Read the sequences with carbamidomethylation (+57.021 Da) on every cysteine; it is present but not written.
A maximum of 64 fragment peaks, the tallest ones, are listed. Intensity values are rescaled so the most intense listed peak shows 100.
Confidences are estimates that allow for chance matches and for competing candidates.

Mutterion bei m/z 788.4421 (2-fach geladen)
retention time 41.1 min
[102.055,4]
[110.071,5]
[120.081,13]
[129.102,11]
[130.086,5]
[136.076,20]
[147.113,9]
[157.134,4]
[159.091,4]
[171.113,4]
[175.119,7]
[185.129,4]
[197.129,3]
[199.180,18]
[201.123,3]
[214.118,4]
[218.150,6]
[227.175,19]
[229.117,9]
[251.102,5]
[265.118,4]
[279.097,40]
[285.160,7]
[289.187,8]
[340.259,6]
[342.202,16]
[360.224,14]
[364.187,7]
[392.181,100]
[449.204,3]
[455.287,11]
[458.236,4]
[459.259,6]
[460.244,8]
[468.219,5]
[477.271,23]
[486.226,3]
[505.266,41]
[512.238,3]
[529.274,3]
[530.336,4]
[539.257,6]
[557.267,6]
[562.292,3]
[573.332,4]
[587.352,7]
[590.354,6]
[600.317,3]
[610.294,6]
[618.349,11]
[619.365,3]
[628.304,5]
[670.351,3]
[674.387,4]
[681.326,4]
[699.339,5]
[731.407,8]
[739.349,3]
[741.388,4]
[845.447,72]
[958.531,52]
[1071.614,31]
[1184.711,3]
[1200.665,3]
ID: YDLIIIGGGSGGLAAAK
Conf.: 99%
Molecular formula: C71H118N18O22
Theoretical neutral mass: 1574.8668 Da
Protein's organism: Homo sapiens
Order not shown by the fragments: Y1-D2, G11-L13
What each peak is:
y1-H2O	129.102
y1-NH3	130.086
Y immonium	136.076
y1	147.113
int(LA-CO)	157.134
int(IG)	171.113
int(LA)	185.129
int(LI-CO)	199.180
y2-NH3	201.123
int(AAA)	214.118
y2	218.150
int(LI)	227.175
int(DL)	229.117
a2	251.102
b2	279.097
y3	289.187
int(LII)	340.259
int(DLI)	342.202
y4	360.224
a3	364.187
b3	392.181
int(DLII)	455.287
a4	477.271
b4	505.266
y7	587.352
a5	590.354
b5	618.349
y8	674.387
y9	731.407
y11	845.447
y12	958.531
y13	1071.614

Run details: Taxon: Homo sapiens. The sample: run type: fraction series; strain: MHCC97H; material: cells; health: hepatocellular carcinoma; method: Q Exactive, data-dependent LC-MS/MS. The fragments were produced by HCD.